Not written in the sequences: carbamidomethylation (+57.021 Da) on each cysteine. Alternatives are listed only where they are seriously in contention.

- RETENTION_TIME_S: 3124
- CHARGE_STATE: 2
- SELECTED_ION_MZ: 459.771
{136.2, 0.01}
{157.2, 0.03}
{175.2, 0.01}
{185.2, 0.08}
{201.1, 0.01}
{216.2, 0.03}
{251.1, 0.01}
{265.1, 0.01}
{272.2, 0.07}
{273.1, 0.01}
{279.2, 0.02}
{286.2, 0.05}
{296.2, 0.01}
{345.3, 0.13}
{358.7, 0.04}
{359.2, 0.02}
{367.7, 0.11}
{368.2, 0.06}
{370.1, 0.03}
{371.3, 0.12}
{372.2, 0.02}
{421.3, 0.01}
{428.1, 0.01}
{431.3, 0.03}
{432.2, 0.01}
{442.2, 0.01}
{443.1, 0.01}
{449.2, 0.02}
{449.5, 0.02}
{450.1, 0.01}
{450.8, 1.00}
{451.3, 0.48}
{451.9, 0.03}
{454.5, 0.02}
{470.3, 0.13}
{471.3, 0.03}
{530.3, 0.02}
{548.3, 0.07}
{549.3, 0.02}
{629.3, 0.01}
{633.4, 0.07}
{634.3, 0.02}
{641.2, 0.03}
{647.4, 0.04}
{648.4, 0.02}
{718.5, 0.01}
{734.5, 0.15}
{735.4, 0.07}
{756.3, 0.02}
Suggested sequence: LATYVVPR
Assignment confidence: 99%
Next best: n/a
Monoisotopic mass: 917.5335 Da | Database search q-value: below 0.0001 | From protein: V-type proton ATPase subunit C (AB1Y20_008614, A0AB34ITP9) | Position in protein: 197-204 | Neutral mass: 917.527 Da | Order taken from the database: L1-A2
Ions assigned: 175.2 y1 | 185.2 b2 | 272.2 y2 | 286.2 b3 | 367.7 y6^2 | 371.3 y3 | 372.2 y3 M+1 | 431.3 b4-H2O | 432.2 b4-H2O M+1 | 449.2 b4 | 450.8 parent-H2O^2 | 470.3 y4 | 471.3 y4 M+1 | 548.3 b5 | 549.3 b5 M+1 | 633.4 y5 | 634.3 y5 M+1 | 647.4 b6 | 648.4 b6 M+1 | 734.5 y6 | 735.4 y6 M+1

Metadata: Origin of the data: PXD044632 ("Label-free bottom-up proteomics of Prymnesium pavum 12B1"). The origin of the sample is Prymnesium parvum. Sample details: strain: 12B1; material: lyophilized cell pellet; extract: tryptic peptides (urea/SDS lysate). The enzyme used for digestion was trypsin. The instrument was Orbitrap Fusion, and the fragmentation method was CID. Low-resolution MS/MS; allow 0.5 m/z on fragment masses.